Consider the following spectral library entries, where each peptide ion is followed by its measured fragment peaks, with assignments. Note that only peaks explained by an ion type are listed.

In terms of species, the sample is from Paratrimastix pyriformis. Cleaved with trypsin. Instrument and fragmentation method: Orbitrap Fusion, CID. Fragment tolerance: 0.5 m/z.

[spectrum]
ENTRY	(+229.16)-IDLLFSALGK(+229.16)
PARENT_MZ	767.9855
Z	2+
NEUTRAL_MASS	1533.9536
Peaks
315.26  8% (a(1))
343.30  20% (b(1))
376.21  15% (y(1))
433.28  52% (y(2))
458.28  100% (b(2))
546.41  30% (y(3))
571.37  51% (b(3))
617.39  41% (y(4))
618.40  18% (y(4) isotope)
684.42  67% (b(4))
704.31  69% (y(5))
705.36  38% (y(5) isotope)
759.33  39% (prec-H2O 2+)
831.50  24% (b(5))
851.36  69% (y(6))
918.49  21% (b(6))
964.51  35% (y(7))
971.52  11% (b(7)-H2O)
989.53  14% (b(7))
1077.67  52% (y(8))
1102.72  21% (b(8))
1192.75  14% (y(9))
Estimated confidence: very strong

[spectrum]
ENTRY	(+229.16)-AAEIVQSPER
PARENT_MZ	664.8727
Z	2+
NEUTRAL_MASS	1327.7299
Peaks
273.25  23% (a(1))
301.18  26% (b(1))
372.28  24% (b(2))
384.23  32% (y(3)-NH3)
401.21  16% (y(3))
473.21  15% (a(3))
488.20  22% (y(4))
501.34  81% (b(3))
586.30  9% (a(4))
614.31  62% (b(4))
615.38  8% (b(4) isotope)
616.18  26% (y(5))
655.93  100% (prec-H2O 2+)
713.40  78% (b(5))
715.30  42% (y(6))
828.47  51% (y(7))
841.55  63% (b(6))
910.55  12% (b(7)-H2O)
928.62  69% (b(7))
957.50  27% (y(8))
1028.54  64% (y(9))
1154.60  48% (b(9))
Estimated confidence: very strong

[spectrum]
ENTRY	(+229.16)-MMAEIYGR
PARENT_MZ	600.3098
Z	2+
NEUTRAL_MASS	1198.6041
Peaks
215.09  7% (y(2)-NH3)
333.23  13% (a(1))
361.17  33% (b(1))
378.18  17% (y(3)-NH3)
395.31  10% (y(3))
464.25  6% (a(2))
492.20  18% (b(2))
508.21  77% (y(4))
563.20  20% (b(3))
591.45  60% (prec-H2O 2+)
637.21  9% (y(5))
692.23  100% (b(4))
708.43  30% (y(6))
805.37  75% (b(5))
839.34  49% (y(7))
840.45  6% (y(7) isotope)
968.48  33% (b(6))
1025.51  23% (b(7))
Estimated confidence: very strong

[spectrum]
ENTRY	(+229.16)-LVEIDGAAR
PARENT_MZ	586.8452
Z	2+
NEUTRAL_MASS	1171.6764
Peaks
175.11  4% (y(1))
229.25  5% (y(2)-NH3)
315.30  6% (a(1))
343.27  13% (b(1))
374.18  86% (y(4))
375.10  5% (y(4) isotope)
442.35  9% (b(2))
472.23  2% (y(5)-NH3)
489.15  4% (y(5))
571.25  44% (b(3))
572.13  4% (b(3) isotope)
577.92  11% (prec-H2O 2+)
602.28  12% (y(6))
684.37  7% (b(4))
731.26  11% (y(7))
799.47  100% (b(5))
830.42  21% (y(8))
856.45  6% (b(6))
927.55  13% (b(7))
998.69  11% (b(8))
Estimated confidence: very strong

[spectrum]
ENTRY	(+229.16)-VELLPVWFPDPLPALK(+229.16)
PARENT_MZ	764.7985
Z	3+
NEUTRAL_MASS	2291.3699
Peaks
329.41  10% (b(1) or y(4) 2+)
376.19  2% (y(1))
434.25  7% (y(6) 2+)
489.40  4% (y(2))
490.39  2% (y(2) isotope)
534.01  29% (b(7) 2+)
540.52  100% (y(8) 2+)
607.51  40% (b(8) 2+)
613.99  31% (y(9) 2+)
657.42  45% (y(4))
684.39  12% (b(4))
685.33  3% (b(4) isotope)
707.12  11% (y(10) 2+)
756.64  3% (y(11) 2+)
805.27  4% (y(12) 2+)
867.52  14% (y(6))
868.50  5% (y(6) isotope)
880.65  21% (b(6))
881.61  11% (b(6) isotope)
1066.72  18% (b(7))
1067.71  5% (b(7) isotope)
1079.65  34% (y(8))
1213.75  30% (b(8))
Estimated confidence: very strong